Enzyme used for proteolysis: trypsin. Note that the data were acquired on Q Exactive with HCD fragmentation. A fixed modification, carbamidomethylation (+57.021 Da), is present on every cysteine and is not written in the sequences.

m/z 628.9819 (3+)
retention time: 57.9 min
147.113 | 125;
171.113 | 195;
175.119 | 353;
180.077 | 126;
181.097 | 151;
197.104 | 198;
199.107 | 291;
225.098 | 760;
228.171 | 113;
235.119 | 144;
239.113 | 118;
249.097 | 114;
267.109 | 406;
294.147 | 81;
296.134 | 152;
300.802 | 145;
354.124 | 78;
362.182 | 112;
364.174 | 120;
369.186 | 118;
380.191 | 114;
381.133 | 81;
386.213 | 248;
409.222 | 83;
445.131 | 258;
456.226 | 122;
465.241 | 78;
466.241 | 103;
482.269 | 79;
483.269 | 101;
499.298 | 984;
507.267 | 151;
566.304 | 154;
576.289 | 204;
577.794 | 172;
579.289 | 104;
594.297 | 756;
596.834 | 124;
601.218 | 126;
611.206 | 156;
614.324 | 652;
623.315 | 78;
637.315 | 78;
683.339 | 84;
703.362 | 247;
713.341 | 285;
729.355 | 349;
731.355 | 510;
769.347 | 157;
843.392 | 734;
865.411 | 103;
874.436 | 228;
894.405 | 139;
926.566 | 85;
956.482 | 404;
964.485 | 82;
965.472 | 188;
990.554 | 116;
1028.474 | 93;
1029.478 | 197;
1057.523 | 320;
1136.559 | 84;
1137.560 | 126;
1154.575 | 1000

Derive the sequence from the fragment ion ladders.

The neutral mass of the precursor (m/z 628.9819, 3+) is 1883.924 Da.

Take water plus a proton (19.018) as the start and read the y series from the C-terminus:
y1 175.119: +156.101 = R
y3 386.213: +211.094 = a gap (could be N + P, in either order)
y4 499.298: +113.085 = L/I
y5 614.324: +115.026 = D
y6 729.355: +115.031 = D
y7 843.392: +114.037 = N
y8 956.482: +113.090 = L/I
y9 1057.523: +101.041 = T
y10 1154.575: +97.052 = P
The gap from the last y ion to the whole peptide (MH+) is 730.36, which corresponds to a gap of unknown composition

b ions: N-terminus first, starting mass one proton (1.007):
b2 225.098: +224.091 = a gap (could be H + S, in either order)
b3 296.134: +71.036 = A
b4 409.222: +113.088 = L/I
b5 466.241: +57.019 = G
b6 594.297: +128.056 = Q
b7 731.355: +137.058 = H

What the steps support is {224.091}ALGQHPTLNDDL{211.094}R; they leave the rest open. L is written for L/I.

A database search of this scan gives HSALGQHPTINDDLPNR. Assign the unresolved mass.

224.091: HS, 224.091 by calculation
211.094: PN, 211.096 by calculation
The whole peptide comes to 1883.924 Da, against 1883.924 measured.

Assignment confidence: 0.99
Marked peaks:
175.12 y1
386.21 y3
499.30 y4
614.32 y5
729.36 y6
843.39 y7
956.48 y8
1057.52 y9
1154.58 y10
577.79 y10(2+)
874.44 y16(2+)
225.10 b2
296.13 b3
409.22 b4
466.24 b5
594.30 b6
731.36 b7
369.19 y3-NH3
482.27 y4-NH3
1136.56 y10-H2O
1137.56 y10-NH3
637.32 y11-H2O(2+)
576.29 b6-H2O
713.34 b7-H2O
456.23 b9-H2O(2+)
197.10 a2
566.30 a6
703.36 a7
623.32 p-NH3(3+)
171.11 int. LG
181.10 int. PT-H2O
199.11 int. PT
235.12 int. HP